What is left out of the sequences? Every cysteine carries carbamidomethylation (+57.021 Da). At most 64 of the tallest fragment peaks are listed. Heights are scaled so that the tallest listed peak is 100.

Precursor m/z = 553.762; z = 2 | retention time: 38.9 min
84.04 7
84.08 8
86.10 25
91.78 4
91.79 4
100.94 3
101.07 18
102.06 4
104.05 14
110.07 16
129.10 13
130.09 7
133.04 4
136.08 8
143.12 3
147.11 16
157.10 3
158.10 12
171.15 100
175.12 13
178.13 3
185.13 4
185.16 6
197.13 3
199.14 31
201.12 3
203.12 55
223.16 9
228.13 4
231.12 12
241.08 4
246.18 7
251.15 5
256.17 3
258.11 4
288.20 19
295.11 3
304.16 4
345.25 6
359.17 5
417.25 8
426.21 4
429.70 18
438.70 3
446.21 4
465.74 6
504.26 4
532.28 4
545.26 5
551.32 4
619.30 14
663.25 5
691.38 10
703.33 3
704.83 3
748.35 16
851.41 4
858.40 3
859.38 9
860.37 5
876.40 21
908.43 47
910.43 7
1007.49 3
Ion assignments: 175.12 [y_1] | 304.16 [y_2] | 417.25 [y_3] | 532.28 [y_4] | 619.30 [y_5] | 748.35 [y_6] | 876.40 [y_7] | 438.70 [y_7(2+)] | 231.12 [b_2] | 359.17 [b_3] | 858.40 [y_7-H2O] | 859.38 [y_7-NH3] | 429.70 [y_7-H2O(2+)] | 203.12 [a_2] | 84.04 [imm E-H2O] | 86.10 [imm L/I] | 101.07 [imm Q] | 102.06 [imm E] | 104.05 [imm M]
First choice: MVQESDLER, probability 0.99
Modified residues: none
Elemental formula: C44H75N13O18S
Cleavages seen: 7 of 8
Probably mixed in: VVGCSCVVVK [z=2] - 147.11 [y_1] | 199.14 [b_2] | 246.18 [y_2] | 256.17 [b_3] | 345.25 [y_3] | 691.38 [y_6] | 851.41 [y_7] | 908.43 [y_8]

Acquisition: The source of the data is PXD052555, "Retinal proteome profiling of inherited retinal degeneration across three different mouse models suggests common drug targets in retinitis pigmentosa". Origin (species): Mus musculus. Conditions of this sample: material: retina; genotype: wild type; health: healthy; time: postnatal day 38; setting: dark rearing to postnatal day 28, then cyclic light rearing for 9 days; sex: female. Proteolytic enzyme: trypsin. Fragmentation was carried out by HCD, with Q Exactive as the instrument.